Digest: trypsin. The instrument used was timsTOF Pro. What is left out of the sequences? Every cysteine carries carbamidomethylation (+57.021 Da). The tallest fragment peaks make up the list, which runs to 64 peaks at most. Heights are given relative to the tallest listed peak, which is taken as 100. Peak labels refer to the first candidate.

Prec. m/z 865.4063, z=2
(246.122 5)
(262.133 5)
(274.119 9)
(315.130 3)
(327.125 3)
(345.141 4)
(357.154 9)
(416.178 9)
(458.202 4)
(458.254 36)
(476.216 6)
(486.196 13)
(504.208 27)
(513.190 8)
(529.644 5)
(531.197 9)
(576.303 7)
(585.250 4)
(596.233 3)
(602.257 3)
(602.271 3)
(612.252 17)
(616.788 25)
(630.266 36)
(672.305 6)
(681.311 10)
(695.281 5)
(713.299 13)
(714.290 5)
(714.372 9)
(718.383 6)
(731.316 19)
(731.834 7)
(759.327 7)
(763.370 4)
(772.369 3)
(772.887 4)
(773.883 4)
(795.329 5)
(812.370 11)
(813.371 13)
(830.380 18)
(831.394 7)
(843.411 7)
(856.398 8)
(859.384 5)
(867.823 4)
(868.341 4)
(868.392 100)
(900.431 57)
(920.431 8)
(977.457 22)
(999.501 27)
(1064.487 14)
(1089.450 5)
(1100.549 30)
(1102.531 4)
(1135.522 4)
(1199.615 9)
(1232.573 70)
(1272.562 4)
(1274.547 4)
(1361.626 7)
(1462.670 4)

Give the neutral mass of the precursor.
Neutral mass = 2 × (m/z − 1.00728) = 1728.798 Da.

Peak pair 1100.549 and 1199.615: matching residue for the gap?
The two peaks differ by 99.066; this matches valine (V), residue mass 99.068.

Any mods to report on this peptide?
No reportable modification.

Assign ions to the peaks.
900.43	y8
630.27	b6
458.25	y4
1100.55	y10
999.50	y9
731.32	b7
830.38	b8
612.25	b6-H2O
713.30	b7-H2O
812.37	b8-H2O
531.20	b5
1199.62	y11
416.18	b4
714.37	y6
513.19	b5-H2O
856.40	precursor-H2O++
843.41	y7
262.13	y2
714.29	b7-NH3
1272.56	b12
763.37	y14-H2O++
315.13	b3
772.37	y14++
602.27	a6

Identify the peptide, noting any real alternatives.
{"GEQTDVTVGEQQPVDK": 0.99}

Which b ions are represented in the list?
b3, b4, b5, b6, b7, b8 and b12.

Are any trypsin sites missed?
Zero missed sites.